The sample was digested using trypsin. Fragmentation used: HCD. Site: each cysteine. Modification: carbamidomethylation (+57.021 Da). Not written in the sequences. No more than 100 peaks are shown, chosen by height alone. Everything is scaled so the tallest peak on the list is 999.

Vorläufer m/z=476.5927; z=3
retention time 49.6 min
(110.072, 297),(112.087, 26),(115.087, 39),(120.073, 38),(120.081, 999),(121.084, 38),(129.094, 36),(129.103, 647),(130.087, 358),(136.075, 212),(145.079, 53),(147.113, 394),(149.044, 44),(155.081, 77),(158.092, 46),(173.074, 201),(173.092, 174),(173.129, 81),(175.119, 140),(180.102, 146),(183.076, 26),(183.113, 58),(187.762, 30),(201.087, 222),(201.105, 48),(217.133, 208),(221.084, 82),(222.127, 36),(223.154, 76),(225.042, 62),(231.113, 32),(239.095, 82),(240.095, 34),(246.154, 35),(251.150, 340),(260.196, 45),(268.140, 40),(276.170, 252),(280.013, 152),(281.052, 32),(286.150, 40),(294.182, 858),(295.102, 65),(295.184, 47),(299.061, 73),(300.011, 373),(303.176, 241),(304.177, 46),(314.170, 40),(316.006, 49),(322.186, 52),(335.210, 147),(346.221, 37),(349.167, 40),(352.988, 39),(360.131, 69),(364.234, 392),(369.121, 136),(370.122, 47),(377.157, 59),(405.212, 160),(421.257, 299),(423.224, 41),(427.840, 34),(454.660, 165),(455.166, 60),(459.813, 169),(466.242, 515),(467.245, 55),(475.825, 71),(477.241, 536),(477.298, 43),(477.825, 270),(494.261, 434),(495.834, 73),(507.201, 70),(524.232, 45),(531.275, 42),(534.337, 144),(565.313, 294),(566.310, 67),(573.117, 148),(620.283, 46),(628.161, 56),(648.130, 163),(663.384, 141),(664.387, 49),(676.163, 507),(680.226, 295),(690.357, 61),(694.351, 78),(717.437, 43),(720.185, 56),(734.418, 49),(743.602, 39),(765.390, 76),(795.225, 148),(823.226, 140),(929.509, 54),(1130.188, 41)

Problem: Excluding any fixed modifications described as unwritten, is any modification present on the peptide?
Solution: Yes. Reportable: deamidation on Q6.

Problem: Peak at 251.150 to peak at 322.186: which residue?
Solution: Gap of 71.036 observed, consistent with residue mass 71.037 for alanine (A).

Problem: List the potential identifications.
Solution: HIAVLQ[Deamidated]AEVYGAR
How sure: 99%

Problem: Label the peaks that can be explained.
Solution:
y4: 466.242
b2: 251.150
b4: 421.257
immonium H: 110.072
y5: 565.313
y3: 303.176
immonium Y: 136.075
b5: 534.337
b6: 663.384
y1: 175.119
y6: 694.351
y7: 765.390
a2: 223.154
y4 iso1: 467.245
b3: 322.186
b6 iso1: 664.387
b7: 734.418
y1-NH3: 158.092
y3 iso1: 304.177
b8-H2O²⁺: 423.224
y3-NH3: 286.150
internal LQ[Deamidated]A: 314.170
y2: 246.154
immonium R-NH3: 112.087

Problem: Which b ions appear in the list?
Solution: b2, b3, b4, b5, b6 and b7.